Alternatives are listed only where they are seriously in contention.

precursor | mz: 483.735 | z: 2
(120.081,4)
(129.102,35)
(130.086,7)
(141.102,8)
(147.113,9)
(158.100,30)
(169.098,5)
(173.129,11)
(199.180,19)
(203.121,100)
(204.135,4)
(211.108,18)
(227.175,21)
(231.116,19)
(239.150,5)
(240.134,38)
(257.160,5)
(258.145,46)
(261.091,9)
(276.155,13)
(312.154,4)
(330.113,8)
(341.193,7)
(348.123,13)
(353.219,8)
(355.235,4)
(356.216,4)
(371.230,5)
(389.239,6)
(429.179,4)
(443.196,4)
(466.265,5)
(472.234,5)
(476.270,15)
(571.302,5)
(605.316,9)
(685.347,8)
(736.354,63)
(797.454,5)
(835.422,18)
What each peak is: y1 = 147.11 | y2 = 276.16 | y3 = 389.24 | y4 = 476.27 | y5 = 605.32 | y6 = 736.35 | y7 = 835.42 | b2 = 231.12 | y1-H2O = 129.10 | y1-NH3 = 130.09 | y2-H2O = 258.15 | y3-H2O = 371.23 | a2 = 203.12 | int(ME) = 261.09 | int(MES-H2O) = 330.11 | int(MES) = 348.12
Rank 1: MVMESIEK
Probability correct: 99%
Next best: none
Modified residues: none; Share of listed intensity explained: 62%; Backbone bonds with an ion: 7 of 7; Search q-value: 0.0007; Measured neutral mass: 965.455 Da; Order not fixed by the main ion series: none

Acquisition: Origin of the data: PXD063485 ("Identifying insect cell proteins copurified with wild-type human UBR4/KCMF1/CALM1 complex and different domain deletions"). Sample from Trichoplusia ni. Sample details: strain: High Five cells; material: purified recombinant human UBR4/KCMF1/CALM1 complex with copurified insect proteins; extract: HisTrap affinity and size-exclusion purification. Protein digestion was performed with trypsin. Peptides were fragmented with HCD and the spectra were recorded on Orbitrap Exploris 480.